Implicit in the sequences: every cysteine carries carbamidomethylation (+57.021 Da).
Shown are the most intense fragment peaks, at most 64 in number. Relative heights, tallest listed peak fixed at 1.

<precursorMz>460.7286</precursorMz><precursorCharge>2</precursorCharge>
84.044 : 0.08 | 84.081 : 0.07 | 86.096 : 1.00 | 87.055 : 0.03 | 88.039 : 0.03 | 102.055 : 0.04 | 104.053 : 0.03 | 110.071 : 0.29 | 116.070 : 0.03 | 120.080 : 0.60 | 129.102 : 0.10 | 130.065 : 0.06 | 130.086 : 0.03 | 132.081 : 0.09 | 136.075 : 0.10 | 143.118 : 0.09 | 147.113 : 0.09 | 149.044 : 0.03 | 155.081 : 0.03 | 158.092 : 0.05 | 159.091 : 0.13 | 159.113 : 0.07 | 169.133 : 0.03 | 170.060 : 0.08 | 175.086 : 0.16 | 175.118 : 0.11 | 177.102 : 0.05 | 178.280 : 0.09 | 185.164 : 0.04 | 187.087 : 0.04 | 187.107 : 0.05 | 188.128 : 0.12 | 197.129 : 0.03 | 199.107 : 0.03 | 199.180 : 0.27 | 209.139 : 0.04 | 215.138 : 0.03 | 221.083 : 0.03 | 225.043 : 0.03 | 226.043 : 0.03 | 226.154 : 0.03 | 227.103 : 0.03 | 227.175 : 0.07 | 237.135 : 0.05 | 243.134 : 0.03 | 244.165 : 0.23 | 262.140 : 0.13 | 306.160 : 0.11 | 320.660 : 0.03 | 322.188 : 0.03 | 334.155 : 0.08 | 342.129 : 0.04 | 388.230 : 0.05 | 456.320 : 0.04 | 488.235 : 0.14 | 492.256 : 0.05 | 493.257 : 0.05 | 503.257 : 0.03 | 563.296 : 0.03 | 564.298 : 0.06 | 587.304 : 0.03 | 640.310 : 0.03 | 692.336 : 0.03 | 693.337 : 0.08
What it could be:
1. FWVPEDK, 0.40
Fragment annotation:
84.044 : 0.08 (immonium E-H2O) | 84.081 : 0.07 (immonium K-NH3) | 86.096 : 1.00 (unknown) | 87.055 : 0.03 (unknown) | 88.039 : 0.03 (immonium D) | 102.055 : 0.04 (immonium E) | 104.053 : 0.03 (unknown) | 110.071 : 0.29 (unknown) | 116.070 : 0.03 (unknown) | 120.080 : 0.60 (immonium F) | 129.102 : 0.10 (y(1)-H2O) | 130.065 : 0.06 (unknown) | 130.086 : 0.03 (y(1)-NH3) | 132.081 : 0.09 (unknown) | 136.075 : 0.10 (unknown) | 143.118 : 0.09 (unknown) | 147.113 : 0.09 (y(1)) | 149.044 : 0.03 (unknown) | 155.081 : 0.03 (unknown) | 158.092 : 0.05 (unknown) | 159.091 : 0.13 (immonium W) | 159.113 : 0.07 (unknown) | 169.133 : 0.03 (unknown) | 170.060 : 0.08 (unknown) | 175.086 : 0.16 (unknown) | 175.118 : 0.11 (unknown) | 177.102 : 0.05 (unknown) | 178.280 : 0.09 (unknown) | 185.164 : 0.04 (unknown) | 187.087 : 0.04 (unknown) | 187.107 : 0.05 (unknown) | 188.128 : 0.12 (unknown) | 197.129 : 0.03 (unknown) | 199.107 : 0.03 (unknown) | 199.180 : 0.27 (unknown) | 209.139 : 0.04 (unknown) | 215.138 : 0.03 (unknown) | 221.083 : 0.03 (unknown) | 225.043 : 0.03 (unknown) | 226.043 : 0.03 (unknown) | 226.154 : 0.03 (unknown) | 227.103 : 0.03 (unknown) | 227.175 : 0.07 (unknown) | 237.135 : 0.05 (unknown) | 243.134 : 0.03 (unknown) | 244.165 : 0.23 (unknown) | 262.140 : 0.13 (y(2)) | 306.160 : 0.11 (a(2)) | 320.660 : 0.03 (unknown) | 322.188 : 0.03 (unknown) | 334.155 : 0.08 (b(2)) | 342.129 : 0.04 (internal-PED) | 388.230 : 0.05 (unknown) | 456.320 : 0.04 (unknown) | 488.235 : 0.14 (y(4)) | 492.256 : 0.05 (unknown) | 493.257 : 0.05 (unknown) | 503.257 : 0.03 (unknown) | 563.296 : 0.03 (unknown) | 564.298 : 0.06 (unknown) | 587.304 : 0.03 (y(5)) | 640.310 : 0.03 (unknown) | 692.336 : 0.03 (unknown) | 693.337 : 0.08 (unknown)

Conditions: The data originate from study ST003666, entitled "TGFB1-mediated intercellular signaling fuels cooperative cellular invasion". Sample source (organism): Homo sapiens. Sample conditions: material: conditioned medium; strain: follower subpopulation. Digestion enzyme: trypsin. MS/MS on Thermo Orbitrap Fusion Lumos Tribrid, fragmentation by HCD.